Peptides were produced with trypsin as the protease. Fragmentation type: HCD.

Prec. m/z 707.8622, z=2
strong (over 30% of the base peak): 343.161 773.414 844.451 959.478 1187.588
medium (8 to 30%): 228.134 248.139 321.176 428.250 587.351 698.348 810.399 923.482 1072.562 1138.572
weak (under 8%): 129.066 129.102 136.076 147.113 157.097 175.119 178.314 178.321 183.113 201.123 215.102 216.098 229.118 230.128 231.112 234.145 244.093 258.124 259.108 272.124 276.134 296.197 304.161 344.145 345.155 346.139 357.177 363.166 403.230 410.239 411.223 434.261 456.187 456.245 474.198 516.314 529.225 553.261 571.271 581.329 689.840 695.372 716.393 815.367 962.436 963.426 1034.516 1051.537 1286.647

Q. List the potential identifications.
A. AGVDIDAGEALVER
Conf.: 99%

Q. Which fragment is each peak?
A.
m/z 129.07: b2
m/z 129.10: int. GV-CO
m/z 157.10: int. GV
m/z 175.12: y1
m/z 201.12: int. DI-CO
m/z 215.10: int. VD
m/z 228.13: b3
m/z 229.12: int. DI
m/z 244.09: int. DAG
m/z 272.12: int. GVD
m/z 304.16: y2
m/z 343.16: b4
m/z 344.15: int. DID
m/z 357.18: int. IDAG
m/z 403.23: y3
m/z 428.25: a5
m/z 456.25: b5
m/z 516.31: y4
m/z 553.26: b6-H2O
m/z 571.27: b6
m/z 587.35: y5
m/z 716.39: y6
m/z 773.41: y7
m/z 844.45: y8
m/z 959.48: y9
m/z 1072.56: y10
m/z 1187.59: y11
m/z 1286.65: y12

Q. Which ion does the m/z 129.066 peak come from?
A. You are looking at b2 at m/z 129.066, which corresponds to the first 2 residues (AG), charge 1+.

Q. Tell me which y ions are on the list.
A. y1, y2, y3, y4, y5, y6, y7, y8, y9, y10, y11 and y12.

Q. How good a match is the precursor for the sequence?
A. The m/z should be 707.8623 in theory, so the error is -0.1 ppm.